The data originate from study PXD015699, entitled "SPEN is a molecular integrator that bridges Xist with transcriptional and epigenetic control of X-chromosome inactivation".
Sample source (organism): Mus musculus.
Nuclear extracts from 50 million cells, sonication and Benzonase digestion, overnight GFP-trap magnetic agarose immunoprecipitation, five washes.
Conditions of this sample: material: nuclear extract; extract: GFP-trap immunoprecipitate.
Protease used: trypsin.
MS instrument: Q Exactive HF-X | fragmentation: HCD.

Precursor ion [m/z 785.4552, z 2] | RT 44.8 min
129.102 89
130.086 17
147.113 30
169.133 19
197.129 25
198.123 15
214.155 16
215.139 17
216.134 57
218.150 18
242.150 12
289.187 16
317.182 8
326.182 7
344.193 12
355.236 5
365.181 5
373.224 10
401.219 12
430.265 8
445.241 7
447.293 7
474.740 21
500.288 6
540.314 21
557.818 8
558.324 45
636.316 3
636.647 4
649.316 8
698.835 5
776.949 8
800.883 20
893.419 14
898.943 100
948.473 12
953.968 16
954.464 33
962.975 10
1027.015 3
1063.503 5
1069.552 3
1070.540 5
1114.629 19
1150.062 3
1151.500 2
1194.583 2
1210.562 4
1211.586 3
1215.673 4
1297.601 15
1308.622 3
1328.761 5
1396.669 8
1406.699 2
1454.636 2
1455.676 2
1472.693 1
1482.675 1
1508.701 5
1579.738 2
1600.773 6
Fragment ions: 147.113 y1 +K, 1114.629 y10, 557.818 y10(2+), 1215.673 y11 +T, 1328.761 y12 +L, 242.150 b2 +QI, 355.236 b3 +L, 129.102 y1-H2O, 130.086 y1-NH3, 500.288 y9-H2O(2+), 214.155 a2, 776.949 prec-NH3(2+)
Call: QILTPMAQKEAVIK
Assignment confidence: strong
Modified residues: none; Chemical formula: C70H124N18O20S; Precursor mass error: -0.1 ppm; Explained intensity: 26%; Stretches of unproven order: Q1-I2, P5-I13
Another precursor seems to contribute: LTSKQPVGFVSFDSRSEAEAAK [z=3] - 215.139 b2, 218.150 y2, 289.187 y3, 430.265 b4, 558.324 b5, 948.473 y9, 1063.503 y10, 1210.562 y11, 1297.601 y12, 1396.669 y13